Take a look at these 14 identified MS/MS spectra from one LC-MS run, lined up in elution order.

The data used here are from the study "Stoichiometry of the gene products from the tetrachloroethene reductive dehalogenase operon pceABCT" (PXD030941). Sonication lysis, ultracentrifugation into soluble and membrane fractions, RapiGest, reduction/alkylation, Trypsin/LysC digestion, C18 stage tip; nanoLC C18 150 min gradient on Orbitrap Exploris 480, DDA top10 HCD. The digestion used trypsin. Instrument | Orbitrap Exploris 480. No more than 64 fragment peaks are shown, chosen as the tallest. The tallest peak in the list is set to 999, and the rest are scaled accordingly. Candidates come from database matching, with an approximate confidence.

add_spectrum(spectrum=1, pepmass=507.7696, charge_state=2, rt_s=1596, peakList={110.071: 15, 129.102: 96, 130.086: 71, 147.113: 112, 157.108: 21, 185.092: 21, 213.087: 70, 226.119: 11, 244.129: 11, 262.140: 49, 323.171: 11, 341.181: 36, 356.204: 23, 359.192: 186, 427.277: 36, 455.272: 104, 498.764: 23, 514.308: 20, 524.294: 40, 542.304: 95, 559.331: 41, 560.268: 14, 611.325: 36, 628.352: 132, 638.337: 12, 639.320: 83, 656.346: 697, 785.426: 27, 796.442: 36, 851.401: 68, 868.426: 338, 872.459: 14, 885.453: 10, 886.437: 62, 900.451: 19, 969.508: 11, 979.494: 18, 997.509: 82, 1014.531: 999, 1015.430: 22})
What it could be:
- RQAVSNPDK (prob. 99%)
Mods: none | Molecular formula: C41H71N15O15 | Explained intensity: 88%
Assignments:
129.102 y1-H2O
130.086 y1-NH3
147.113 y1
185.092 internal PD-CO
213.087 internal PD
244.129 y2-H2O
262.140 y2
341.181 y3-H2O
356.204 b3
359.192 y3
427.277 a4
455.272 b4
498.764 precursor-H2O 2+
514.308 a5
524.294 b5-H2O
542.304 b5
560.268 y5
628.352 a6
638.337 b6-H2O
639.320 b6-NH3
656.346 b6
851.401 b8-NH3
868.426 b8
1014.531 precursor

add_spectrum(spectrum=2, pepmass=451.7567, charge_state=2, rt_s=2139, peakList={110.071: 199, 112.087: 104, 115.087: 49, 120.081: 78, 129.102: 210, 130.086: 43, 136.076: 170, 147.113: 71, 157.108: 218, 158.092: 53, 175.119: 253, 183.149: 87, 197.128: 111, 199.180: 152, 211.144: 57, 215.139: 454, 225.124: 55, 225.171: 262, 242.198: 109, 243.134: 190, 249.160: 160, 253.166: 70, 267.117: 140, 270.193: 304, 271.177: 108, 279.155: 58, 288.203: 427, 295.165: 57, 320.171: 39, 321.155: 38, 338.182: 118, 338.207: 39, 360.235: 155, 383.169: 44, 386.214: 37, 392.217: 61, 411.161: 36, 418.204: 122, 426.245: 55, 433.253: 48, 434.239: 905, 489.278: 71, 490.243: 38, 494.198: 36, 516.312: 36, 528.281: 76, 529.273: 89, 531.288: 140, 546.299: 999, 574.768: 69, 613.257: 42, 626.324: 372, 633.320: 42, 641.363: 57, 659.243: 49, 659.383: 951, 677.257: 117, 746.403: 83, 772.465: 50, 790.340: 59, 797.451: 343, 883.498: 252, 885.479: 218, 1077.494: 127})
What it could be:
- RIEELSR (prob. 90%)
Mods: none | Molecular formula: C37H67N13O13 | Explained intensity: 13%
Assignments:
112.087 Imm-R-NH3
157.108 y1-H2O
158.092 y1-NH3
175.119 y1
242.198 a2
253.166 b2-NH3
270.193 b2
528.281 b4
633.320 y5
641.363 b5
746.403 y6

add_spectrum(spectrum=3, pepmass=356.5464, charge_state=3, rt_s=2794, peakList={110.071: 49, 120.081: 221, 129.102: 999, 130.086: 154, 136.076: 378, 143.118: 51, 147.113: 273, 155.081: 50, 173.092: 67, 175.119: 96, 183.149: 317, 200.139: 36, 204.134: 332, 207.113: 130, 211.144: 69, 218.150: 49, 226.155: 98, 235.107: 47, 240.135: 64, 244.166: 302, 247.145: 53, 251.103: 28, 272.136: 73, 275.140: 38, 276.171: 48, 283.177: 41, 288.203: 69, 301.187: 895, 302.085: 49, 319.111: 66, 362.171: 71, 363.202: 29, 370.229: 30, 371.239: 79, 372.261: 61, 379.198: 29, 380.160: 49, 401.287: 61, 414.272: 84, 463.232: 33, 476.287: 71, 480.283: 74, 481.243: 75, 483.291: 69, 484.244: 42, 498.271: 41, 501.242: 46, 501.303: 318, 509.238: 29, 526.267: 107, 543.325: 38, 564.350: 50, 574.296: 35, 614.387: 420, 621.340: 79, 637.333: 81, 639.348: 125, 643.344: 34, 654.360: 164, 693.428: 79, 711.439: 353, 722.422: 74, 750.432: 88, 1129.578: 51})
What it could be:
- KYSFKIPGK (prob. 99%)
Mods: none | Molecular formula: C52H82N12O12 | Explained intensity: 49%
Assignments:
120.081 Imm-F
129.102 y1-H2O
130.086 y1-NH3
136.076 Imm-Y
147.113 y1
204.134 y2
275.140 b2-NH3
283.177 y3-H2O
301.187 y3
362.171 b3-NH3
363.202 internal SFK
379.198 b3
414.272 y4
476.287 internal SFKI
498.271 a4
509.238 b4-NH3
526.267 b4
637.333 b5-NH3
654.360 b5

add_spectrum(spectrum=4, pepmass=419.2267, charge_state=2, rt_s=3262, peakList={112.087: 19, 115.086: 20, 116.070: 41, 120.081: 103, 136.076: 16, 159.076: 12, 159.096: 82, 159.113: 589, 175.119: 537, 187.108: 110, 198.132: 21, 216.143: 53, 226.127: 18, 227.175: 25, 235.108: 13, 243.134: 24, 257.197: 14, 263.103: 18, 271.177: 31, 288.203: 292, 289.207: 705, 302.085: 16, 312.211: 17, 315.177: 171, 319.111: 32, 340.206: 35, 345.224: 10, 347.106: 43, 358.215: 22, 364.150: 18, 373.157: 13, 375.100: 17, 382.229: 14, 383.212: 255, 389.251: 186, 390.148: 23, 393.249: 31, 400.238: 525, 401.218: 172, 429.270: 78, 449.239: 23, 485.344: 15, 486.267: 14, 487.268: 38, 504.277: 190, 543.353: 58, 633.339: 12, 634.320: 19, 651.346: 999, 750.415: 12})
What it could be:
- SVFDTIR (prob. 99%)
Mods: none | Molecular formula: C37H60N10O12 | Explained intensity: 55%
Assignments:
112.087 Imm-R-NH3
120.081 Imm-F
159.113 a2
175.119 y1
187.108 b2
235.108 internal FD-CO
263.103 internal FD
271.177 y2-NH3
288.203 y2
364.150 internal FDT
389.251 y3
486.267 y4-H2O
504.277 y4
633.339 y5-H2O
634.320 y5-NH3
651.346 y5
750.415 y6

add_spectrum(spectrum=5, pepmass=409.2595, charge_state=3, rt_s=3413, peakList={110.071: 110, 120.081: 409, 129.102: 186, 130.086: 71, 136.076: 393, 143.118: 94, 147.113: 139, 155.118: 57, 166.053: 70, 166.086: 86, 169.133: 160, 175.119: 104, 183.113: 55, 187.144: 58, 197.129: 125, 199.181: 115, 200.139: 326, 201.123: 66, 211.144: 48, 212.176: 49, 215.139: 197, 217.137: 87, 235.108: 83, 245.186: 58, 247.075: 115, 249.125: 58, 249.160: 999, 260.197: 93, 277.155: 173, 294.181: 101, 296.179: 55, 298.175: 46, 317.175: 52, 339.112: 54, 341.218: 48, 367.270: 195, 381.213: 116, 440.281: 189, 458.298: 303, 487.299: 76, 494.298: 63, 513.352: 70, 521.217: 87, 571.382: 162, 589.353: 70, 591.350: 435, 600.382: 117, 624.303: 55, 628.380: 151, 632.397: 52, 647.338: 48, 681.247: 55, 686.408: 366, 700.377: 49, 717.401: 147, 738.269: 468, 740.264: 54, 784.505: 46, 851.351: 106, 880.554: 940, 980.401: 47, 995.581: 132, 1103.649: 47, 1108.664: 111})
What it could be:
- LGLSAAILSRPK (prob. 90%)
Mods: none | Molecular formula: C55H100N16O15 | Explained intensity: 8%
Assignments:
129.102 y1-H2O
130.086 y1-NH3
143.118 a2
147.113 y1
487.299 y4
600.382 y5
784.505 y7

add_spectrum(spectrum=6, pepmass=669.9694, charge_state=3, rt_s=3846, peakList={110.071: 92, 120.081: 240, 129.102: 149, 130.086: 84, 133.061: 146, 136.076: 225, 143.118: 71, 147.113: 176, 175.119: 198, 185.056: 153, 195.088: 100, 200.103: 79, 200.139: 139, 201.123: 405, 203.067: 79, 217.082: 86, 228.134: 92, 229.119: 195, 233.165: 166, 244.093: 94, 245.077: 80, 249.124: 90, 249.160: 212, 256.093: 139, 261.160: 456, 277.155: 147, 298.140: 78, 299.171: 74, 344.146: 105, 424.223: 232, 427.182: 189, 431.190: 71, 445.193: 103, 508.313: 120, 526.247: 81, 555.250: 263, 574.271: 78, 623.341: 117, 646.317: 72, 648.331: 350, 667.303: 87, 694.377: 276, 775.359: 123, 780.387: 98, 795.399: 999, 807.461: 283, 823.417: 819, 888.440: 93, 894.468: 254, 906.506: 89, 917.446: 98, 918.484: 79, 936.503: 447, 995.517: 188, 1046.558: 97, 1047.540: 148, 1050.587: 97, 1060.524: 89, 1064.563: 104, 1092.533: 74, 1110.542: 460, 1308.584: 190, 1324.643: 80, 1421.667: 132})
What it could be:
- DQDEVIDFEHLAGNYDK (prob. 90%)
Mods: none | Molecular formula: C87H126N22O33 | Explained intensity: 15%
Assignments:
110.071 Imm-H
120.081 Imm-F
129.102 y1-H2O
130.086 y1-NH3
136.076 Imm-Y
147.113 y1
244.093 b2
667.303 y6
780.387 y7
917.446 y8
1308.584 y11
1421.667 y12
Probably mixed in: DSAQELADTFIK [z=2] - b2 203.067, y4 508.313, y5 623.341, y6 694.377, y7 807.461, y8 936.503, y9 1064.563

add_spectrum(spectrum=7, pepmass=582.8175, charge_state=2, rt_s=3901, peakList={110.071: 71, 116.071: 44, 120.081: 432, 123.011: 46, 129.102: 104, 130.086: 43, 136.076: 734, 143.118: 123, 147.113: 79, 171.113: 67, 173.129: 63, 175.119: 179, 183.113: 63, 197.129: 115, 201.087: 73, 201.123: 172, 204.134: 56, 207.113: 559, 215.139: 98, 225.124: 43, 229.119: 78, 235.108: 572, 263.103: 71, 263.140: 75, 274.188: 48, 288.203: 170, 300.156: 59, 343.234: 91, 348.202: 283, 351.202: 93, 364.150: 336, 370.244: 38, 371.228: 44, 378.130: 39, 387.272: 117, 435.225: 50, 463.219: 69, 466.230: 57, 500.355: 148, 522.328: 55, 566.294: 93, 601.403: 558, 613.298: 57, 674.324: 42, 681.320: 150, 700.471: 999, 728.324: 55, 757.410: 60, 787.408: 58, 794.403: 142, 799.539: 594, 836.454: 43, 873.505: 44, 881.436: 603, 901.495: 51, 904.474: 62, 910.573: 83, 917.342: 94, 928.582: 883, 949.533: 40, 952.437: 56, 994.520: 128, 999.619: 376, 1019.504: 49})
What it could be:
- GLISLDYDLR (prob. 99%)
Mods: none | Molecular formula: C52H85N13O17 | Explained intensity: 23%
Assignments:
136.076 Imm-Y
143.118 a2
171.113 b2
175.119 y1
288.203 y2
343.234 a4
371.228 b4
566.294 y4
681.320 y5
794.403 y6
881.436 y7
994.520 y8

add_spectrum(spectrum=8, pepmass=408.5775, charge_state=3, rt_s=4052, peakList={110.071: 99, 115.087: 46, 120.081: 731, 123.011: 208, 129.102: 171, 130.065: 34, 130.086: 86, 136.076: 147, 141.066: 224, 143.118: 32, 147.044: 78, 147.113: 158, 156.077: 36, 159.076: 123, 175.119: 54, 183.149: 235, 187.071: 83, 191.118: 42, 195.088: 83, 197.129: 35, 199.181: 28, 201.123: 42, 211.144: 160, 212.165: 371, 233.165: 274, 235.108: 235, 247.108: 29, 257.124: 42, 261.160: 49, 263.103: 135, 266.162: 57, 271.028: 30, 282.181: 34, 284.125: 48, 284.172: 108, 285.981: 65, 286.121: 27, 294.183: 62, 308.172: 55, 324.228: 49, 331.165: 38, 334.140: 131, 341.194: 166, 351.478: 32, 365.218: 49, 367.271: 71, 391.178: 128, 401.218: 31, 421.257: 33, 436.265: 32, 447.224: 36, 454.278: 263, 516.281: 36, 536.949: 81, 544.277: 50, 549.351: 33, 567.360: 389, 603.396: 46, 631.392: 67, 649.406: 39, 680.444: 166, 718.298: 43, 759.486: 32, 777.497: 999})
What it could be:
- ADFLPIILGHK (prob. 99%)
Mods: none | Molecular formula: C59H94N14O14 | Explained intensity: 69%
Assignments:
110.071 Imm-H
120.081 Imm-F
129.102 y1-H2O
130.086 y1-NH3
147.113 y1
159.076 a2
183.149 internal LP-CO
187.071 b2
195.088 internal GH
211.144 internal LP
233.165 internal FL-CO
235.108 internal DF-CO
261.160 internal FL
263.103 internal DF
266.162 y2-H2O
284.172 y2
308.172 internal LGH
324.228 internal LPI
334.140 b3
341.194 y3
421.257 internal ILGH
436.265 y4-H2O
447.224 b4
454.278 y4
516.281 a5
544.277 b5
567.360 y5
631.392 internal PIILGH
680.444 y6
777.497 y7

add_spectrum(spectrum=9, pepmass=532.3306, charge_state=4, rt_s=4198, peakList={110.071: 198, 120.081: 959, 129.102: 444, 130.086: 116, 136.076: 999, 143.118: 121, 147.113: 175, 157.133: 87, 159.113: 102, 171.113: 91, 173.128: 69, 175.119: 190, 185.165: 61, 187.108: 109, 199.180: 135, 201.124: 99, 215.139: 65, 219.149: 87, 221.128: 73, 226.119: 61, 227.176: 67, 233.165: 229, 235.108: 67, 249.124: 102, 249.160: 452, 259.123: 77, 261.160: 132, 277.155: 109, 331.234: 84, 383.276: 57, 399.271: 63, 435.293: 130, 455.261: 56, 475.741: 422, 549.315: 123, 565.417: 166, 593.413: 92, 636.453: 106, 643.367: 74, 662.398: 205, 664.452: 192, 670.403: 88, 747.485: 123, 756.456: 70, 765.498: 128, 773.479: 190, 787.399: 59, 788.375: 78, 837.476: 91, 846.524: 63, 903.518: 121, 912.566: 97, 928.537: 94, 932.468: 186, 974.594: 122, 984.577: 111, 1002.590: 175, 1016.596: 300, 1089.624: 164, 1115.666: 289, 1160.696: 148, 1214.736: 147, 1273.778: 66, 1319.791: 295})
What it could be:
- LLRPLATFVVDKSEILLAK (prob. 99%)
Mods: none | Molecular formula: C100H172N24O26 | Explained intensity: 39%
Assignments:
120.081 Imm-F
129.102 y1-H2O
130.086 y1-NH3
147.113 y1
199.180 a2
201.124 y2-NH3
227.176 b2
331.234 y3
383.276 b3
565.417 a5
593.413 b5
636.453 a6
664.452 b6
747.485 b7-H2O
756.456 y7-NH3
765.498 b7
773.479 y7
912.566 b8
1016.596 y9
1115.666 y10
1214.736 y11

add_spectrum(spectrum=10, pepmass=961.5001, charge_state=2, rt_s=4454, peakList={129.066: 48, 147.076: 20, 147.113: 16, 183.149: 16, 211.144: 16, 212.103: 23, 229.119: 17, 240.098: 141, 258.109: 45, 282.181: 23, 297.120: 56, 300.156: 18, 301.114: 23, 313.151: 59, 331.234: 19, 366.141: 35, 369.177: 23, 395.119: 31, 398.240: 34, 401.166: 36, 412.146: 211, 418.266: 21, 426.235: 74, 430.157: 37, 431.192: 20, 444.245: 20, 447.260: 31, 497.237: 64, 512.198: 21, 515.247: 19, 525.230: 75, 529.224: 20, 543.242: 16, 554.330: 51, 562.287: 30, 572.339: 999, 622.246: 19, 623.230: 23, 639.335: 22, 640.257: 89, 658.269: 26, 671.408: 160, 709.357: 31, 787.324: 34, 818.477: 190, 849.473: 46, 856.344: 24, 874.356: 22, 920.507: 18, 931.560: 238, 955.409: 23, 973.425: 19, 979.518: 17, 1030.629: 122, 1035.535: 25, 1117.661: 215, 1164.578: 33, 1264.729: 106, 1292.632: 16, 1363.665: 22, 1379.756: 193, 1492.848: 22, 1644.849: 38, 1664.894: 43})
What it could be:
- EQGDIDFSVIFVPGSALK (prob. 99%)
Mods: none | Molecular formula: C88H136N20O28 | Explained intensity: 81%
Assignments:
147.113 y1
229.119 internal DI
240.098 b2-H2O
258.109 b2
297.120 b3-H2O
301.114 internal QGD
313.151 internal PGSA
331.234 y3
401.166 internal GDID
412.146 b4-H2O
418.266 y4
426.235 internal PGSAL
430.157 b4
447.260 internal FSVI
515.247 a5
525.230 b5-H2O
543.242 b5
554.330 y6-H2O
572.339 y6
640.257 b6-H2O
658.269 b6
671.408 y7
787.324 b7-H2O
818.477 y8
874.356 b8-H2O
931.560 y9
973.425 b9-H2O
1030.629 y10
1117.661 y11
1264.729 y12
1379.756 y13
1492.848 y14
1664.894 y16

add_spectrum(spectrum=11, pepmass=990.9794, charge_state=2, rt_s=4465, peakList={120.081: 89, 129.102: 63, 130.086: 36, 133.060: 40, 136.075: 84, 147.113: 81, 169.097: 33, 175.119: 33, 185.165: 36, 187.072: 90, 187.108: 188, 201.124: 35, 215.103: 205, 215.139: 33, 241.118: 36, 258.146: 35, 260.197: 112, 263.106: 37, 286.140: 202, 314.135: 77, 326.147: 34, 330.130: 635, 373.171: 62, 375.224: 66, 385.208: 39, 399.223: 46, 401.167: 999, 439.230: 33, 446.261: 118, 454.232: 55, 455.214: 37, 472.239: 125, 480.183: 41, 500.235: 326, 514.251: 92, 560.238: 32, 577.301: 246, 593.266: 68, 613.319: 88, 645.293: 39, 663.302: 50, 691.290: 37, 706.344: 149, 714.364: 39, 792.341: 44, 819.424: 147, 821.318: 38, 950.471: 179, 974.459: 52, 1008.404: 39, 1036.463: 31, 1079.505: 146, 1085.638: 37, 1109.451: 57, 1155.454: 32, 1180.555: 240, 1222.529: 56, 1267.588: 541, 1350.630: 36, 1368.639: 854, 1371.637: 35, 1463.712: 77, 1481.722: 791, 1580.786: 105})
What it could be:
- DVDAVLTSTEMLEMADIK (prob. 99%)
Mods: none | Molecular formula: C83H141N19O32S2 | Explained intensity: 83%
Assignments:
129.102 y1-H2O
130.086 y1-NH3
147.113 y1
187.072 internal DA
187.108 a2
215.103 b2
215.139 internal LT
260.197 y2
286.140 internal VDA
330.130 b3
373.171 a4
375.224 y3
385.208 internal VDAV
399.223 internal DAVL
401.167 b4
446.261 y4
472.239 a5
500.235 b5
577.301 y5
613.319 b6
706.344 y6
714.364 b7
819.424 y7
950.471 y8
1079.505 y9
1180.555 y10
1267.588 y11
1350.630 y12-H2O
1368.639 y12
1463.712 y13-H2O
1481.722 y13
1580.786 y14

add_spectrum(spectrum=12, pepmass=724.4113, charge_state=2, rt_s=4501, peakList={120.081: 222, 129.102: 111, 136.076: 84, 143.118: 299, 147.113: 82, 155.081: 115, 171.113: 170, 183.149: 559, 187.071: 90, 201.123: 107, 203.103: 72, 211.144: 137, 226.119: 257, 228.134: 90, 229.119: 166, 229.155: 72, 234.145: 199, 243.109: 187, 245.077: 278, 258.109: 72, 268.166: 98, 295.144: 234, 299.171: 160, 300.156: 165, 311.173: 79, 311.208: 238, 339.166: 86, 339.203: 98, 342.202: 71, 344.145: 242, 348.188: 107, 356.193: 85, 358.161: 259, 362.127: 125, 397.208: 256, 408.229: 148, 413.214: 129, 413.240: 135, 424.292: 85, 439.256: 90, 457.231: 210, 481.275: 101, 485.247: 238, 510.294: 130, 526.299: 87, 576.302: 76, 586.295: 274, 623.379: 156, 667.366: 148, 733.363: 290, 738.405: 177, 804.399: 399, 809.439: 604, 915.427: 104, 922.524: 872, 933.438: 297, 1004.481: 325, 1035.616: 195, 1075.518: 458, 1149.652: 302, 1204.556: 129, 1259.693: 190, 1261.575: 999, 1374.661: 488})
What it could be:
- AVQNIIADLLYSK (prob. 99%)
Mods: none | Molecular formula: C66H110N16O20 | Explained intensity: 35%
Assignments:
129.102 y1-H2O
136.076 Imm-Y
143.118 a2
147.113 y1
171.113 b2
234.145 y2
299.171 b3
300.156 internal IAD
342.202 internal DLL
356.193 internal QNI
397.208 y3
413.214 b4
413.240 internal IIAD
510.294 y4
526.299 b5
623.379 y5
738.405 y6
809.439 y7
922.524 y8
1035.616 y9
1149.652 y10
1259.693 y11-H2O

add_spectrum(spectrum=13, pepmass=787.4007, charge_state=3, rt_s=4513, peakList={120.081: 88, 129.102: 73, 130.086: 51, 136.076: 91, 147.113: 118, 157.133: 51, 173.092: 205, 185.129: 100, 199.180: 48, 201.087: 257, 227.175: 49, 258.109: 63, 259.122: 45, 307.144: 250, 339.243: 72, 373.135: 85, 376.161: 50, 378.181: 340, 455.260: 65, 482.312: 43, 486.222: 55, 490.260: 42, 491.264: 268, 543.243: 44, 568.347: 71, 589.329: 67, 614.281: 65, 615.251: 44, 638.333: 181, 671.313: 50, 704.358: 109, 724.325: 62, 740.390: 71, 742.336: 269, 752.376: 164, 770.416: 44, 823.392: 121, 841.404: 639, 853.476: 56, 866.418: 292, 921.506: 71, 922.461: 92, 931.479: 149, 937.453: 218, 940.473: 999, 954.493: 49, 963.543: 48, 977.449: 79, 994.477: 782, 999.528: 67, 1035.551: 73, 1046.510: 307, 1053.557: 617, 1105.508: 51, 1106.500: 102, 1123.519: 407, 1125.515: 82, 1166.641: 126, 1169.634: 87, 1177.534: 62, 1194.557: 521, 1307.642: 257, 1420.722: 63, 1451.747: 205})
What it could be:
- AEGDLGAQVVILAEGANNFLAC(+57.02)K (prob. 99%)
Mods: carbamidomethylation on C22 | Molecular formula: C102H166N28O34S | Explained intensity: 81%
Assignments:
120.081 Imm-F
129.102 y1-H2O
130.086 y1-NH3
147.113 y1
157.133 internal LA-CO
173.092 a2
185.129 internal LA
199.180 internal IL-CO
201.087 b2
227.175 internal IL
258.109 b3
307.144 y2
373.135 b4
376.161 internal NNF
378.181 y3
486.222 b5
491.264 y4
543.243 b6
614.281 b7
638.333 y5
724.325 b8-H2O
742.336 b8
752.376 y6
823.392 b9-H2O
841.404 b9
866.418 y7
922.461 b10-H2O
937.453 y8
940.473 b10
977.449 y9-NH3
994.477 y9
1035.551 b11-H2O
1053.557 b11
1105.508 y10-H2O
1106.500 y10-NH3
1123.519 y10
1166.641 b12
1177.534 y11-NH3
1194.557 y11
1307.642 y12
1420.722 y13

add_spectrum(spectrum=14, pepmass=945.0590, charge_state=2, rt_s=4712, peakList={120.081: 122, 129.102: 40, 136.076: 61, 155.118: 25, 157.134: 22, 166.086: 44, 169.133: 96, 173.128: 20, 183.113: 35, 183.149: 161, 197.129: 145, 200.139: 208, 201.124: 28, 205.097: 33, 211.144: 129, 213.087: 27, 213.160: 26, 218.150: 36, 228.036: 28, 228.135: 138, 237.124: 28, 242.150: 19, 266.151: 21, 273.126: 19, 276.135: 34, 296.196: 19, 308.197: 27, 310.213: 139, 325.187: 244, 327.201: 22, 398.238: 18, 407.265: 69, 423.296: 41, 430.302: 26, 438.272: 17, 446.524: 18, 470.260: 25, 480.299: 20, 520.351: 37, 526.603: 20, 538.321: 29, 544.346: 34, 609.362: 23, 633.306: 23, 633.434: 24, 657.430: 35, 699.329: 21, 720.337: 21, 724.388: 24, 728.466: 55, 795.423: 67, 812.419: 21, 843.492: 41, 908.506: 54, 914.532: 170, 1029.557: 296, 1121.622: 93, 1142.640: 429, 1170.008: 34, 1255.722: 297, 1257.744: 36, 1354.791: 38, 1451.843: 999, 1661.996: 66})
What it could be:
- NLPLPVILDADALNVLAK (prob. 99%)
Mods: none | Molecular formula: C87H149N21O25 | Explained intensity: 80%
Assignments:
129.102 y1-H2O
169.133 internal PV-CO
183.149 internal LP-CO
197.129 internal PV
200.139 a2
201.124 y2-NH3
211.144 internal LP
213.160 internal VI
218.150 y2
228.135 b2
308.197 internal PLP
310.213 internal LPV
325.187 b3
327.201 internal LNV
398.238 internal ALNV
407.265 internal PLPV
423.296 internal LPVI
430.302 y4
438.272 b4
520.351 internal PLPVI
538.321 internal PVILD
544.346 y5
609.362 internal PVILDA
633.434 internal PLPVIL
657.430 y6
728.466 y7
843.492 y8
914.532 y9
1029.557 y10
1142.640 y11
1255.722 y12
1354.791 y13
1451.843 y14
1661.996 y16